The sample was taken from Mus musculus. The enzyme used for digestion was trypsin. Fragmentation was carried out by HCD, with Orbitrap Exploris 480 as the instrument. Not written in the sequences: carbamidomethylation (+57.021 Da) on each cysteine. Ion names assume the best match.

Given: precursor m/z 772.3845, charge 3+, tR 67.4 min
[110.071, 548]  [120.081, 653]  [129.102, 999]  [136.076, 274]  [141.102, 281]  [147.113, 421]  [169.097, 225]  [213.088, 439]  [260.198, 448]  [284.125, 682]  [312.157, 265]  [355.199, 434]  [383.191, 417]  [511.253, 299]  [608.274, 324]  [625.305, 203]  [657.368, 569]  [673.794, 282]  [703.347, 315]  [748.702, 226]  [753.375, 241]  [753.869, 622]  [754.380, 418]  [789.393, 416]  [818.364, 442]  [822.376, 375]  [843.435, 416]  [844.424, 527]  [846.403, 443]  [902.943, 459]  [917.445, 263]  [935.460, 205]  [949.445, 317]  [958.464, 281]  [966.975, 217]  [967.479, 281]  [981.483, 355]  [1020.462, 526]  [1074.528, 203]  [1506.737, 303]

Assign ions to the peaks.
- 147.113: y1 +K
- 260.198: y2 +L
- 844.424: y7
- 981.483: y8 +H
- 1506.737: y13
- 753.869: y13 2+
- 789.393: y14 2+ +A
- 846.403: y15 2+ +N
- 902.943: y16 2+ +L
- 966.975: y17 2+ +Q
- 748.702: y20 3+ +PDV
- 169.097: b2 +AP
- 284.125: b3 +D
- 383.191: b4 +V
- 511.253: b5 +Q
- 129.102: y1-H2O
- 958.464: y17-NH3 2+
- 141.102: a2
- 355.199: a4
- 213.088: internal PD
- 312.157: internal PDV
- 110.071: H immonium
- 967.479: y17 2+ M+1

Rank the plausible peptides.
APDVQLNAPDVDVHGPEWN[Deamidated]LK
P(correct): 0.95